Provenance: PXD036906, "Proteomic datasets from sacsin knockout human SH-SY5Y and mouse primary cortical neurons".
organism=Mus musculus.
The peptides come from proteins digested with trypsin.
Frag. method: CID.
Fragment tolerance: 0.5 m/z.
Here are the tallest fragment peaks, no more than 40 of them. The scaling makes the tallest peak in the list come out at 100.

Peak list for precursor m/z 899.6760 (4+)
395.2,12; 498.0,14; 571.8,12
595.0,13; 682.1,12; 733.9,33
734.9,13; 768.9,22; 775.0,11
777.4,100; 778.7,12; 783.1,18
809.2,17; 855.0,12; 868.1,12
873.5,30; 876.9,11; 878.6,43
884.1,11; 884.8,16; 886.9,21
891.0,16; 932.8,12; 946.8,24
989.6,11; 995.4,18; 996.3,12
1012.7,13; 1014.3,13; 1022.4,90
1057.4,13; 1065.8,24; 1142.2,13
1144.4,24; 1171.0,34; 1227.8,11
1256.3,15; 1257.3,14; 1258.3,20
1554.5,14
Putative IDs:
1. (tmt)-C(cam)SANFWFNPLSPPEDC(cam)VLGQTYTSSLGYR - 90%
Formula: C158[13C]4H236N39[15N]O49S2; Theoretical neutral mass: 3594.6751 Da; Mass error: -0.1 ppm; Cleavages seen: 10 of 28; Organism: Mus musculus; Neutral mass: 3594.675 Da; Residues whose order the peaks leave open: C1-F5, P9-L10, P12-Y22, S25-L26, G27-R29
Peak identities:
ion	m/z
y3 +GYR	395.2
y5 +SL	595.0
y6 +S	682.1
y7 +T	783.1
y18^2	1022.4
y19^2 +S	1065.8
y21^2 +PL	1171.0
y22^2 +N	1227.8
b5	809.2
b6 +W	995.4
b6^2	498.0
b7 +F	1142.2
b8 +N	1256.3
b10^2 +PL	733.9
b11^2 +S	777.4
y18-18^2	1012.7
b8+i	1257.3